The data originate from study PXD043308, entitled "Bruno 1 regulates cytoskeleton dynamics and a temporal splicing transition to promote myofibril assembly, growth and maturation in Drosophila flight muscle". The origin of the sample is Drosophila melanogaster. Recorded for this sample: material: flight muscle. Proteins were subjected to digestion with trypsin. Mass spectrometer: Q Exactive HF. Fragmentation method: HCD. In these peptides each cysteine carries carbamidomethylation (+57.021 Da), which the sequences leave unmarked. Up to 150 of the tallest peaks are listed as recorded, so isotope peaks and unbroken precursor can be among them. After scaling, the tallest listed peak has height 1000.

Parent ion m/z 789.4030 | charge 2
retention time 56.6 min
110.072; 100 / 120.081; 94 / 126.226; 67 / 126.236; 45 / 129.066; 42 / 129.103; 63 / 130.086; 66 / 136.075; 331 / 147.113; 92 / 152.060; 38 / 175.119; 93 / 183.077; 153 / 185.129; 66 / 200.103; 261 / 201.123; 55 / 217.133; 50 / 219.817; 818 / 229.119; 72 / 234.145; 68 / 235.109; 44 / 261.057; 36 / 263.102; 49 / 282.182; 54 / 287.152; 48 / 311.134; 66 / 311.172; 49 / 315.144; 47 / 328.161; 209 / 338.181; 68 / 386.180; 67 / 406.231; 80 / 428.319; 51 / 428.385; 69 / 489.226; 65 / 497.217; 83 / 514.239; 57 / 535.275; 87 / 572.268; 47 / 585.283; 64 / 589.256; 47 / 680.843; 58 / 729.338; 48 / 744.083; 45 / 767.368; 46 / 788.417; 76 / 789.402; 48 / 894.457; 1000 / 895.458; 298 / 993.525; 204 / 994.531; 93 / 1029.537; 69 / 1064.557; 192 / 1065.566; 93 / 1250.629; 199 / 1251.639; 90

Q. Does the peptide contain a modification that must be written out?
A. No modifications to list.

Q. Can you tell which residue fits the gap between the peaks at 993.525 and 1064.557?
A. Between the peaks lies a gap of 71.032, matching alanine (A), for which the residue mass is 71.037.

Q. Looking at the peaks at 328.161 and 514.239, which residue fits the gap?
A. The distance between the peaks is 186.078, which fits the residue mass of tryptophan (W), 186.079.

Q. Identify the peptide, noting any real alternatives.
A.
  AQQWAVPYVETSAK (99%)

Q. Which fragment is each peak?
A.
y1-H2O: 129.10
y1-NH3: 130.09
immonium Y: 136.08
y1: 147.11
b2-NH3: 183.08
b2: 200.10
y2-NH3: 201.12
int(VE): 229.12
int(QW-CO): 287.15
b3-NH3: 311.13
int(QW): 315.14
b3: 328.16
int(QWA): 386.18
y4: 406.23
b4-NH3: 497.22
b4: 514.24
y5: 535.28
b5: 585.28
y12-H2O++: 680.84
precursor++: 789.40
y8: 894.46
y8 isotope: 895.46
y9: 993.53
y9 isotope: 994.53
y10: 1064.56
y10 isotope: 1065.57
y11: 1250.63
y11 isotope: 1251.64

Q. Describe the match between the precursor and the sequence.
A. m/z (calc) = 789.4016; error = +1.8 ppm.

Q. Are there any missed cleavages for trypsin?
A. None were missed.

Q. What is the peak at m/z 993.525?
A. m/z 993.525 = y9; the last 9 residues (VPYVETSAK), charge 1+.